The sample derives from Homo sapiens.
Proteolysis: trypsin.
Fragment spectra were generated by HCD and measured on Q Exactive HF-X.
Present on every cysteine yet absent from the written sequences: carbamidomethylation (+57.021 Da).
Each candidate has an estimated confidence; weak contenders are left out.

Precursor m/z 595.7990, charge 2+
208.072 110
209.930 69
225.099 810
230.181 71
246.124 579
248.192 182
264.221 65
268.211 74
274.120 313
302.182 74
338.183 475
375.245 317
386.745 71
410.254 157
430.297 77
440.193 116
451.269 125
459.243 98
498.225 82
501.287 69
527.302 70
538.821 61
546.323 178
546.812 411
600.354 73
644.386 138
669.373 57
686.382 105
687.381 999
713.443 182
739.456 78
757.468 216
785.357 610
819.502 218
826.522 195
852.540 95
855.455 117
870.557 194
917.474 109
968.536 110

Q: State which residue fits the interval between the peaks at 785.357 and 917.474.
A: The gap is 132.117, which matches lysine (K) with a SILAC label, residue mass 132.120.

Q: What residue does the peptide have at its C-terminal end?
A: It is lysine (K).

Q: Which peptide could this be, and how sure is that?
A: SWK(+4.03)PCLS(+79.97)PK(+4.03)
Conf.: 99%

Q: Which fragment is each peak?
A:
m/z 687.381: y6-H3PO4
m/z 785.357: y6
m/z 246.124: a2
m/z 546.812: parent-H3PO4^2
m/z 274.120: b2
m/z 819.502: y7-H3PO4
m/z 248.192: y2
m/z 410.254: y7-H3PO4^2
m/z 917.474: y7
m/z 459.243: y7^2
m/z 430.297: y4-H3PO4
m/z 230.181: y2-H2O

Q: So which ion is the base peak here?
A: The ion observed at m/z 687.381 is y6-H3PO4. It represents the last 6 residues (PCLSPK), charge 1+ after loss of phosphoric acid.

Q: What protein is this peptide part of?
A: Zinc finger protein 397 (ZNF397, Q8NF99), residues 176 to 184.